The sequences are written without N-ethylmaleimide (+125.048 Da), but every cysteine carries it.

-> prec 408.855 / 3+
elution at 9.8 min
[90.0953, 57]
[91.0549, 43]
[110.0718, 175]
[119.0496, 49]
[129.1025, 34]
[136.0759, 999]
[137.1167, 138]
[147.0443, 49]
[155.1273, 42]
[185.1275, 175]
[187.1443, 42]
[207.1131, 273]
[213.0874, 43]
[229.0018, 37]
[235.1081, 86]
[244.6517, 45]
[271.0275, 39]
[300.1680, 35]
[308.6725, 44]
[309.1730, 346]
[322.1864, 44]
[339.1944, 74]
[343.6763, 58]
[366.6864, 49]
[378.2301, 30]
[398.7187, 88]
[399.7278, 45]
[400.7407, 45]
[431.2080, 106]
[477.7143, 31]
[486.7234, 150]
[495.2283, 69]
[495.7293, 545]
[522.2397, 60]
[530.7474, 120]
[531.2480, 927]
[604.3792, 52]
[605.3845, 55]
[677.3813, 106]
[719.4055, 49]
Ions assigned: {"y1 +R(+10)": 185.1275, "y2 +H": 322.1864, "y3 2+ +R(+10)": 244.6517, "y4 2+ +E": 309.1730, "y5 2+ +D": 366.6864, "y6 2+ +E": 431.2080, "y7 2+ +E": 495.7293, "y8 2+ +A": 531.2480, "b2 +YA": 235.1081, "y4-H2O 2+": 300.1680, "y7-H2O 2+": 486.7234, "y8-H2O 2+": 522.2397, "a2": 207.1131, "immonium H": 110.0718, "immonium Y": 136.0759}
Leading candidate: YAEEDER(+10)HR(+10)
Confidence: firm
Alternative assignments: -
PTMs: a heavy SILAC label on R7 and a heavy SILAC label on R9
Calculated monoisotopic mass: 1223.5434 Da
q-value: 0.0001
From protein: Heat shock protein 68 (Hsp68, O97125)
Protein positions: 523-531
Neutral mass: 1223.543 Da
Stretches of unproven order: none

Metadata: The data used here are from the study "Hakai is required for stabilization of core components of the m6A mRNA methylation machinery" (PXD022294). Origin (species): Drosophila melanogaster. The sample: strain: S2R+; material: cells; silac mix: Hakai knockdown (heavy) vs lacZ control knockdown (light), forward. Protease: trypsin. Acquisition details: instrument Q Exactive Plus, fragmentation HCD.